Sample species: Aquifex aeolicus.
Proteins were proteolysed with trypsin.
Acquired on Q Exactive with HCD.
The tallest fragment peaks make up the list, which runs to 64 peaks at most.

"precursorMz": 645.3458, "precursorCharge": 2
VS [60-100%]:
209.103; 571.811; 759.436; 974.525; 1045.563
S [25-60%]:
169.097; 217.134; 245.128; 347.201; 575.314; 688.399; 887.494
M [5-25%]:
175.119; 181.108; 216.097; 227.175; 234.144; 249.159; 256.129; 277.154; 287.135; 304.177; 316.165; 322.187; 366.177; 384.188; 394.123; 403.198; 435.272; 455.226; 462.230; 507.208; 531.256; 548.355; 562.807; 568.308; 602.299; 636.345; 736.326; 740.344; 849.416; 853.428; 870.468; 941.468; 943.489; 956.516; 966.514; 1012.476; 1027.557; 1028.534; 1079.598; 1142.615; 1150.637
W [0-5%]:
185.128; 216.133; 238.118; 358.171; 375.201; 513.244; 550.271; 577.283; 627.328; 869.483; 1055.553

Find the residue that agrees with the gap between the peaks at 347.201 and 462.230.
The residue matching the gap of 115.029 is aspartate (D), residue mass 115.027.

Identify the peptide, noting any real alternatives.
FPASQAIIDTAR 0.99

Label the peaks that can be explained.
169.097 = int. PA, 175.119 = y1, 185.128 = int. AI, 216.097 = int. SQ, 217.134 = a2, 227.175 = int. II, 238.118 = int. PAS-H2O, 245.128 = b2, 256.129 = int. PAS, 287.135 = int. ASQ, 316.165 = b3, 347.201 = y3, 358.171 = int. ASQA, 375.201 = a4, 384.188 = int. PASQ, 403.198 = b4, 455.226 = int. PASQA, 462.230 = y4, 513.244 = b5-H2O, 531.256 = b5, 562.807 = y11-H2O²⁺, 568.308 = int. PASQAI, 571.811 = y11²⁺, 575.314 = y5, 636.345 = precursor-H2O²⁺, 688.399 = y6, 759.436 = y7, 869.483 = y8-H2O, 870.468 = y8-NH3, 887.494 = y8, 943.489 = b9, 956.516 = y9-H2O, 974.525 = y9, 1027.557 = y10-H2O, 1028.534 = y10-NH3, 1045.563 = y10, 1142.615 = y11
Another precursor seems to contribute: HALIIYDDLSK [z=2] - 209.103 = b2, 234.144 = y2, 322.187 = b3, 435.272 = b4, 548.355 = b5, 577.283 = y5, 740.344 = y6, 853.428 = y7, 941.468 = b8, 966.514 = y8, 1079.598 = y9, 1150.637 = y10